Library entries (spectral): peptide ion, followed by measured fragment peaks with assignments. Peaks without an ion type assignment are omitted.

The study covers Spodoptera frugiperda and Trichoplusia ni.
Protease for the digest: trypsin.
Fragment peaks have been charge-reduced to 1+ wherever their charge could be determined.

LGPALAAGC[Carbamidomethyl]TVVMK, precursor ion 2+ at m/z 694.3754
[
129.102 (887) y1-H2O
130.086 (496) y1-NH3
133.043 (163) C(cam) immonium
147.113 (871) y1
226.118 (650) internal GPA
268.164 (391) b3
278.153 (359) y2
282.180 (384) internal PAL
311.207 (674) a4
339.201 (435) b4
377.222 (316) y3
794.388 (514) y7
865.424 (692) y8
936.462 (1000) y9
1049.548 (393) y10
1120.583 (179) y11
]
Reliability: very strong, 99%

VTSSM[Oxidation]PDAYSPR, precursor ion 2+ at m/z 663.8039
[
136.076 (68) Y immonium
173.129 (176) a2
175.119 (160) y1
183.113 (97) b2-H2O
201.123 (123) b2
255.145 (48) y2-NH3
270.144 (66) b3-H2O
272.171 (75) y2
284.125 (96) internal PDA
357.179 (49) b4-H2O
359.204 (56) y3
419.157 (104) internal SSM[Oxidation]P
522.272 (52) y4
593.305 (333) y5
708.332 (83) y6
787.367 (64) y7-H2O
805.383 (1000) y7
888.422 (67) y8-CH4SO
952.419 (58) y8
975.454 (92) y9-CH4SO
1062.486 (201) y10-CH4SO
]
Reliability: very strong, 99%